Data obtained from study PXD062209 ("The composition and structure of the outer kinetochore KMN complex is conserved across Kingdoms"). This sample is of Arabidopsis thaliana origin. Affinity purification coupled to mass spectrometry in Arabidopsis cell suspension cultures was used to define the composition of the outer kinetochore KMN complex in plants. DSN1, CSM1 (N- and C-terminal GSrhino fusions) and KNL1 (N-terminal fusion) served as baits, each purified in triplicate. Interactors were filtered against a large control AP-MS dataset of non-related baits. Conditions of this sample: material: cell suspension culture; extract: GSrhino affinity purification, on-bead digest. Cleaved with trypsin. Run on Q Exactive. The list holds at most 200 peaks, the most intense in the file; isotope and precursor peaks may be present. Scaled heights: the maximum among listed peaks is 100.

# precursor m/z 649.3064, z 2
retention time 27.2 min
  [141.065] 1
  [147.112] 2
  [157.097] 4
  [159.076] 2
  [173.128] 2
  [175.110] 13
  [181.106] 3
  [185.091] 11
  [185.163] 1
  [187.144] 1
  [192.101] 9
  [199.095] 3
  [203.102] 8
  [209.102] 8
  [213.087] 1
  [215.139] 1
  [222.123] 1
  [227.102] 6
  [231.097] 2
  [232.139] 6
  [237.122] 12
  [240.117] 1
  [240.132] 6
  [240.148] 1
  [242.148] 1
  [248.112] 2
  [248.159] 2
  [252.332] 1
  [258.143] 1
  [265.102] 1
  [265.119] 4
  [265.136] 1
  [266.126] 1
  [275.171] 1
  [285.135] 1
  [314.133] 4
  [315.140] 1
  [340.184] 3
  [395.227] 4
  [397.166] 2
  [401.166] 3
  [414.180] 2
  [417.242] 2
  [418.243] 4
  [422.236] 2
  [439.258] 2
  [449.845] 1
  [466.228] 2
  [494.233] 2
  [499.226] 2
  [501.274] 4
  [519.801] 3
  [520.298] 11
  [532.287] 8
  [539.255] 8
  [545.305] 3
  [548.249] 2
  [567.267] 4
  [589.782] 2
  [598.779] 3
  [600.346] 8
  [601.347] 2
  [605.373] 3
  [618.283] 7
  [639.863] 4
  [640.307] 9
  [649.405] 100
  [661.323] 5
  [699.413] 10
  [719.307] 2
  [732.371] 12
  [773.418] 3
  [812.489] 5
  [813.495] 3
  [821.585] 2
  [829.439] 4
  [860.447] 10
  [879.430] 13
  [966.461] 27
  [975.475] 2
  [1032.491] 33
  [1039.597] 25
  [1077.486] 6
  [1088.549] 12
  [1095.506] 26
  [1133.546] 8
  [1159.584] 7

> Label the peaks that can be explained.
147.11 → y1
248.16 → y2
395.23 → y3
532.29 → y4
661.32 → y5
732.37 → y6
879.43 → y7
966.46 → y8
1095.51 → y9
548.25 → y9²⁺
598.78 → y10²⁺
203.10 → b2
1077.49 → y9-H2O
539.26 → y9-H2O²⁺
589.78 → y10-H2O²⁺
185.09 → b2-H2O
314.13 → b3-H2O
401.17 → b4-H2O
175.11 → a2

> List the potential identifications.
TTESFAEHFTK [confident, 99%]
Apparently also in the isolation window: EKPEIVVATPGR, 2+, precursor 648.37. Ions: y2 232.14, b2 258.14, y5 501.27, y6 600.35, y7 699.41, y8 812.49